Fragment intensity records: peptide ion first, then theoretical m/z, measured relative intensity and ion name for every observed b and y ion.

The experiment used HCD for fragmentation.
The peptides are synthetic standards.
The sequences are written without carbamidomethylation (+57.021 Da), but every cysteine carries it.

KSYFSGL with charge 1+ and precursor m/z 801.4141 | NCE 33
132.102;150 [y_1] 189.123;230 [y_2] 216.134;330 [b_2] 276.155;670 [y_3] 379.198;630 [b_3] 423.224;460 [y_4]
526.266;1000 [b_4] 586.287;200 [y_5] 613.298;630 [b_5] 670.320;360 [b_6] 673.319;100 [y_6]

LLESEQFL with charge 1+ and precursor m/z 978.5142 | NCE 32
132.102;350 [y_1] 227.175;1000 [b_2] 279.170;240 [y_2] 356.218;510 [b_3] 407.229;170 [y_3] 443.250;250 [b_4]
536.271;80 [y_4] 572.293;250 [b_5] 700.351;260 [b_6] 847.420;90 [b_7]

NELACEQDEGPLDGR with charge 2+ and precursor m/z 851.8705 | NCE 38
175.119;80 [y_1] 232.140;1000 [y_2] 244.093;790 [b_2] 347.167;140 [y_3] 357.177;490 [b_3] 428.214;60 [b_4]
460.251;10 [y_4] 557.304;150 [y_5] 614.326;510 [y_6] 743.368;400 [y_7] 858.395;200 [y_8] 986.454;190 [y_9]
1115.496;190 [y_10] 1275.527;220 [y_11] 1346.564;230 [y_12] 1459.648;40 [y_13]

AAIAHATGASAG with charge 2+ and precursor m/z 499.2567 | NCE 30
143.081;222 [b_2] 147.076;1000 [y_2] 234.108;254 [y_3] 256.166;111 [b_3] 305.146;16 [y_4] 327.203;32 [b_4]
347.188;63 [b_8++] 362.167;16 [y_5] 382.706;127 [b_9++] 426.222;238 [b_10++] 461.741;32 [b_11++] 464.262;238 [b_5]
535.299;365 [b_6] 636.346;302 [b_7] 671.311;32 [y_8] 693.368;381 [b_8] 742.348;95 [y_9] 764.405;825 [b_9]
851.437;952 [b_10] 855.432;95 [y_10]

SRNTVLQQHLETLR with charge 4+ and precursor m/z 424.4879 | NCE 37
175.119;560 [y_1] 230.119;80 [b_4++] 244.140;180 [b_2] 288.203;60 [y_2] 358.183;250 [b_3] 384.722;230 [y_6++]
389.251;290 [y_3] 459.231;1000 [b_4] 518.293;490 [y_4] 558.299;240 [b_5] 569.322;100 [y_9++] 631.377;650 [y_5]
768.436;560 [y_6] 896.495;300 [y_7]

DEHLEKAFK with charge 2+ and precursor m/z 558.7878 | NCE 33
147.113;380 [y_1] 245.077;60 [b_2] 294.181;240 [y_2] 365.218;140 [y_3] 382.136;540 [b_3] 412.201;30 [b_7++]
436.753;1000 [y_7++] 485.735;60 [b_8++] 493.313;130 [y_4] 495.220;160 [b_4] 501.274;270 [y_8++] 622.356;270 [y_5]
624.262;200 [b_5] 735.440;450 [y_6] 752.357;90 [b_6] 823.394;180 [b_7] 872.499;130 [y_7] 970.463;150 [b_8]

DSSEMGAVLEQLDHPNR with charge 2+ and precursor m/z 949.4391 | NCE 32
175.119;100 [y_1] 203.066;70 [b_2] 289.162;50 [y_2] 290.098;40 [b_3] 386.215;820 [y_3] 419.141;250 [b_4]
523.274;1000 [y_4] 550.181;40 [b_5] 561.289;30 [y_9++] 607.203;80 [b_6] 610.823;60 [y_10++] 638.300;200 [y_5]
646.341;80 [y_11++] 674.852;170 [y_12++] 678.240;300 [b_7] 740.372;180 [y_13++] 751.385;170 [y_6] 777.308;190 [b_8]
804.894;40 [y_14++] 848.410;50 [y_15++] 879.443;300 [y_7] 890.392;50 [b_9] 891.926;80 [y_16++] 1008.486;430 [y_8]
1019.435;30 [b_10] 1121.570;720 [y_9] 1220.638;340 [y_10] 1291.675;90 [y_11] 1348.697;350 [y_12] 1479.737;90 [y_13]
1512.663;40 [b_14]

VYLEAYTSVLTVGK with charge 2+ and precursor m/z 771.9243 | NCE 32
147.113;20 [y_1] 204.134;200 [y_2] 263.139;1000 [b_2] 303.203;130 [y_3] 376.223;170 [b_3] 404.250;260 [y_4]
484.277;30 [y_9++] 505.266;70 [b_4] 517.334;200 [y_5] 576.303;40 [b_5] 616.403;60 [y_6] 703.435;150 [y_7]
739.366;10 [b_6] 804.483;280 [y_8] 967.546;270 [y_9] 1038.583;310 [y_10] 1167.626;240 [y_11] 1280.710;150 [y_12]
1443.773;10 [y_13]

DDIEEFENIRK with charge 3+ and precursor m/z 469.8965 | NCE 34
147.113;1000 [y_1] 231.061;567 [b_2] 265.674;44 [y_4++] 303.214;256 [y_2] 330.195;89 [y_5++] 344.145;44 [b_3]
403.730;589 [y_6++] 416.298;189 [y_3] 468.251;433 [y_7++] 530.341;556 [y_4] 532.772;778 [y_8++] 589.314;344 [y_9++]
646.828;44 [y_10++] 659.383;478 [y_5] 806.452;444 [y_6] 935.495;322 [y_7] 1064.537;133 [y_8]

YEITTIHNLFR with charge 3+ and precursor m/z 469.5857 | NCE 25
175.119;50 [y_1] 293.113;390 [b_2] 322.187;40 [y_2] 343.690;130 [y_5++] 400.232;70 [y_6++] 406.197;20 [b_3]
435.271;30 [y_3] 450.756;190 [y_7++] 501.280;500 [y_8++] 549.314;200 [y_4] 557.822;1000 [y_9++] 622.343;340 [y_10++]
686.373;250 [y_5] 799.457;80 [y_6] 900.505;110 [y_7] 1001.553;70 [y_8]

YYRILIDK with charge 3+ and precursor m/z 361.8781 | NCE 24
147.113;160 [y_1] 242.121;20 [b_3++] 262.140;190 [y_2] 298.663;20 [b_4++] 375.224;130 [y_3] 379.250;160 [y_6++]
460.782;1000 [y_7++] 483.235;50 [b_3] 488.308;50 [y_4] 596.319;50 [b_4] 601.392;10 [y_5] 709.403;40 [b_5]